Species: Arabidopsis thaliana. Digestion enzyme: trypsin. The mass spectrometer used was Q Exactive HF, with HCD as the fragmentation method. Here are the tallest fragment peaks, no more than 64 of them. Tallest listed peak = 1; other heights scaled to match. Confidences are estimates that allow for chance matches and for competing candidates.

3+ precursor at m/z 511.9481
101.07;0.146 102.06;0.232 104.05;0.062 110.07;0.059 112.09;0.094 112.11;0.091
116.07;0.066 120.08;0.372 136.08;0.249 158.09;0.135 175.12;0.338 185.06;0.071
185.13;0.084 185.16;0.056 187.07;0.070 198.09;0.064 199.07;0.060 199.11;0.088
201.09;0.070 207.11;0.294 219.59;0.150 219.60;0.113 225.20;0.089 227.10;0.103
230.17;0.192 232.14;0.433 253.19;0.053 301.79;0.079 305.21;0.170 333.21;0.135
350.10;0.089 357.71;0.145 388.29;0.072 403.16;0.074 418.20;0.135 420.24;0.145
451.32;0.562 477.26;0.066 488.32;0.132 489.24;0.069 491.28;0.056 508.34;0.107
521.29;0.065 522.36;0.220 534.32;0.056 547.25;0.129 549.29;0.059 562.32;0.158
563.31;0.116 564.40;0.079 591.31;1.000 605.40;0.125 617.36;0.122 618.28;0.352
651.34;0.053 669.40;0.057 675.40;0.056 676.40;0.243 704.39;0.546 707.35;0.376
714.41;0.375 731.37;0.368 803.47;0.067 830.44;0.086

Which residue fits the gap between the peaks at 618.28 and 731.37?
Observed difference: 113.09. Matching residue: leucine or isoleucine (L/I). Residue mass: 113.08.

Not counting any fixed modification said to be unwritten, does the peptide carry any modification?
Yes, the peptide has a TMTpro tag on the N-terminus and deamidation on N1.

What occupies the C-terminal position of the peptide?
Arginine [R].

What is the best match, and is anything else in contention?
(+304.21)-N(+0.98)GNLVLAEADGR
Probability correct: 90%
Not ruled out: none found

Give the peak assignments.
102.06: imm(E), 112.09: imm(R-NH3), 158.09: y1-NH3, 175.12: y1, 232.14: y2, 305.21: tag ion, 418.20: y4, 420.24: b1, 477.26: b2, 547.25: y5, 549.29: y11-NH3++, 563.31: a3, 591.31: b3, 618.28: y6, 676.40: a4, 704.39: b4, 731.37: y7, 830.44: y8

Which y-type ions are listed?
y1, y2, y4, y5, y6, y7 and y8.

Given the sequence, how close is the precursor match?
A theoretical m/z of 511.9446 puts the error at +6.9 ppm.